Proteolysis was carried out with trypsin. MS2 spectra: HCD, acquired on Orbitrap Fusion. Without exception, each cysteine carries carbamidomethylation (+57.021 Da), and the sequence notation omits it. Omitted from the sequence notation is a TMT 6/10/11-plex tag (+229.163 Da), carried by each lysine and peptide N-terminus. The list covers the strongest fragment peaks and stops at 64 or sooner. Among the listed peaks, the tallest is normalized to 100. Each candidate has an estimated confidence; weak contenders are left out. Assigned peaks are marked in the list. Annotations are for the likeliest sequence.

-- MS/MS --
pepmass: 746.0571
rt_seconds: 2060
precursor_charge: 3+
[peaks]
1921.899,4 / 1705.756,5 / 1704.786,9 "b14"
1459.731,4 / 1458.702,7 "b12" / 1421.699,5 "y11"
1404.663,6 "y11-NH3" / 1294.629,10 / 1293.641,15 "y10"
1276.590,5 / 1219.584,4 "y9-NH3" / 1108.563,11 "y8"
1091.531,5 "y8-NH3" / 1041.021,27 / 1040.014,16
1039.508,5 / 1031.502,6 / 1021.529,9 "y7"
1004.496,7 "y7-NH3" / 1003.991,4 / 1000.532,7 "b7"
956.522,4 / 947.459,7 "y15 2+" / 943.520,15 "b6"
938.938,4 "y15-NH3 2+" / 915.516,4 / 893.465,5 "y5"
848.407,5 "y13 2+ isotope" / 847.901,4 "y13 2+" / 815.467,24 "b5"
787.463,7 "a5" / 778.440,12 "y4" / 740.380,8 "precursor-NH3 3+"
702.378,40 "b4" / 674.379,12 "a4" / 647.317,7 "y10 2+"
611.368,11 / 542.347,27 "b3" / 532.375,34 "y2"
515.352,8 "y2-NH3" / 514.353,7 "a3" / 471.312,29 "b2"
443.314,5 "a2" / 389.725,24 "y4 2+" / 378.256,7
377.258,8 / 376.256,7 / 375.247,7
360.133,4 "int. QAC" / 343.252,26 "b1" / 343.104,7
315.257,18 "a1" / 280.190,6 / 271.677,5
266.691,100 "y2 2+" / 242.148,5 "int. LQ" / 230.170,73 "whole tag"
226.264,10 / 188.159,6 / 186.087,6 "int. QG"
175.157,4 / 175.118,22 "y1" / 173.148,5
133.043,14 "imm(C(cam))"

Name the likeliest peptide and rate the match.
LQACLQGQSGADMDKR - 0.99

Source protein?
Bargin (BARGIN, Q6ZT62), residues 61 to 76; it is shared, with other genes numbering 1.

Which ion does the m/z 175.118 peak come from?
m/z 175.118: y1, the last residue (R), charge 1+.

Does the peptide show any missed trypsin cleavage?
No cut occurred after K15, so the count is 1.